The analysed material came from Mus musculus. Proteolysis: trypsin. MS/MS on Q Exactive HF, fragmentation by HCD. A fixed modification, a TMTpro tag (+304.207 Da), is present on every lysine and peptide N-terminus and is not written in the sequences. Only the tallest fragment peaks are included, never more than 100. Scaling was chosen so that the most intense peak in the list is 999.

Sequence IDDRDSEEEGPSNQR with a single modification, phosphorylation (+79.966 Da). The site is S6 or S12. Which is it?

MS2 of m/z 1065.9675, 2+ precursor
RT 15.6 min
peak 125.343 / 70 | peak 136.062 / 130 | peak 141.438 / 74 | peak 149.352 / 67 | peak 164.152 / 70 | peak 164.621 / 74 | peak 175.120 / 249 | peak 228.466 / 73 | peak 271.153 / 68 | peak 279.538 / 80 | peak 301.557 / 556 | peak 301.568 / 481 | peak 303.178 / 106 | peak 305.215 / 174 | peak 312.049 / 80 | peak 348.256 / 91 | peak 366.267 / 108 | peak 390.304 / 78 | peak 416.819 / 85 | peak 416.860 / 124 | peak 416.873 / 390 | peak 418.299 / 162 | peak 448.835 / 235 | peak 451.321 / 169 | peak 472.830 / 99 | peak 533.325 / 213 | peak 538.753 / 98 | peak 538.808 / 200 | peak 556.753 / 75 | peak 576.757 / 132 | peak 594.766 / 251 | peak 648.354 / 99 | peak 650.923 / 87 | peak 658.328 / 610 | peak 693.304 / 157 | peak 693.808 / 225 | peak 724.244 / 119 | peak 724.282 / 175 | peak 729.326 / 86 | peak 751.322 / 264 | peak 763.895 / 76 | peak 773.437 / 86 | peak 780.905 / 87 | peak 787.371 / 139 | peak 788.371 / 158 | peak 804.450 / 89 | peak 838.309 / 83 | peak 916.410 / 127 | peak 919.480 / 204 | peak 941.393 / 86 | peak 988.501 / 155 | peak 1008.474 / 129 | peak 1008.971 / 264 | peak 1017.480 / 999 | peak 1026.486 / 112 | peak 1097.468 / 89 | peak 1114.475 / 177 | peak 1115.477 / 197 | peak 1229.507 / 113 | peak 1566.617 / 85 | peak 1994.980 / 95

Result: site S6, IDDRDS[Phospho]EEEGPSNQR. Ion(s) y6 at 658.328, y7 at 787.371 and y8 at 916.410: match for S6, no match for S12.

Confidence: near certain
Annotation:
ion	m/z
y1 +R	175.120
y2 +Q	303.178
y6	658.328
y7 +E	787.371
y8 +E	916.410
b1 +I	418.299
b2 +D	533.325
b3 +D	648.354
b4 +R	804.450
b5 +D	919.480
y10-H3PO4	1114.475
y11-H3PO4	1229.507
y12-H3PO4^2	693.304
b6-H3PO4	988.501
a1	390.304
tag ion	305.215
y12-H3PO4^2 iso1	693.808
y10-H3PO4 iso1	1115.477